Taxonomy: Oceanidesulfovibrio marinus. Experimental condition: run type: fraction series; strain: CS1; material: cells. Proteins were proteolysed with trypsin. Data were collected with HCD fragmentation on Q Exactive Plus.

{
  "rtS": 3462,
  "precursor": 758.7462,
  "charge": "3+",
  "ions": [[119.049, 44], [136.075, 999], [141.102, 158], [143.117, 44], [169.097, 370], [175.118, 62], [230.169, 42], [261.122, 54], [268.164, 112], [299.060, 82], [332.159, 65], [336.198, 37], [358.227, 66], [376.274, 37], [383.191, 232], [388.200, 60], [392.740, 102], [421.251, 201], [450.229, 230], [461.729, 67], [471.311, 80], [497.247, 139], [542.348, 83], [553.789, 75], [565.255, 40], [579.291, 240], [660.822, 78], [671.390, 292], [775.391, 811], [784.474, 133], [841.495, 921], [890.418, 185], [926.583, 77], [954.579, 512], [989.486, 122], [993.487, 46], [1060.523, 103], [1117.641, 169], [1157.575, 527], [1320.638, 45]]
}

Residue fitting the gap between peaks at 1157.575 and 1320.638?
The gap is 163.063, which matches tyrosine (Y), residue mass 163.063.

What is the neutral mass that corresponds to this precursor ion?
From (m/z − 1.00728) × 3 we get 2273.217 Da.

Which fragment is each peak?
imm(Y)	136.075
int PA-CO	141.102
int PA	169.097
y1+	175.118
cleaved tag	230.169
int YP	261.122
int PAV	268.164
int YPA	332.159
b1+	358.227
int PAVD	383.191
y7++	388.200
y4+	450.229
b2+	471.311
b3+	542.348
y5+	565.255
y11++	579.291
y12++	660.822
b4+	671.390
y7+	775.391
b5+	784.474
b6+	841.495
y8+	890.418
a7+	926.583
b7+	954.579
y9+	989.486
y10+	1060.523
b8+	1117.641
y11+	1157.575
y12+	1320.638

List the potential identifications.
(+229.16)-QIAELGIYPAVDPLDSTSR
Probability: 99%

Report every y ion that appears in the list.
y1, y4, y5, y7, y8, y9, y10, y11 and y12.